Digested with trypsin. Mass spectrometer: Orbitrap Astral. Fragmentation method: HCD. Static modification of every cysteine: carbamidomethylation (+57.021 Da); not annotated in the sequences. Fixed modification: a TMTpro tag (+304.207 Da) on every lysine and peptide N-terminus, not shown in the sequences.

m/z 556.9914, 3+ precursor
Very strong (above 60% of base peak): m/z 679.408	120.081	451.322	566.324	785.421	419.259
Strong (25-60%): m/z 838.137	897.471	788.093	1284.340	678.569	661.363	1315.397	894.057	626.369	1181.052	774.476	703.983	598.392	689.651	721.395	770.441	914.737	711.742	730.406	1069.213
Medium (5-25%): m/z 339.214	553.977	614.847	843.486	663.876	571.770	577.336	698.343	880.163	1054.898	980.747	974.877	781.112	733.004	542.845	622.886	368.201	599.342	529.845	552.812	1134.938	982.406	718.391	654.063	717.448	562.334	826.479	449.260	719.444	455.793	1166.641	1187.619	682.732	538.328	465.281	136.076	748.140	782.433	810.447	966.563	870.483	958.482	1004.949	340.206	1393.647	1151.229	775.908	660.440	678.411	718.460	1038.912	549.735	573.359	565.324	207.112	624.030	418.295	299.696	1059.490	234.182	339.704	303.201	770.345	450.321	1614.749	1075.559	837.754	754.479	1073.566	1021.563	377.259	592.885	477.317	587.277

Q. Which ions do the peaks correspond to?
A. imm. F 120.08, y2^2+ 299.70, b1 419.26, y1 451.32, a2 538.33, b2 566.32, y2 598.39, b3 679.41, b4 826.48, y5 843.49

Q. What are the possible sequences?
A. NFLFASSFK
Probability correct: 0.99

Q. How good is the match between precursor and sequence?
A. Taking 556.9917 as the calculated m/z, the error equals -0.5 ppm.

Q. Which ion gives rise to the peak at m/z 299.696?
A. m/z 299.696 is due to y2^2+, that is, the last 2 residues (FK), charge 2+.

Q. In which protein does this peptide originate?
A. Leucine-rich glioma-inactivated protein 1 (LGI1, O95970), residues 534 to 542.

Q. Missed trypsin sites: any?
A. None.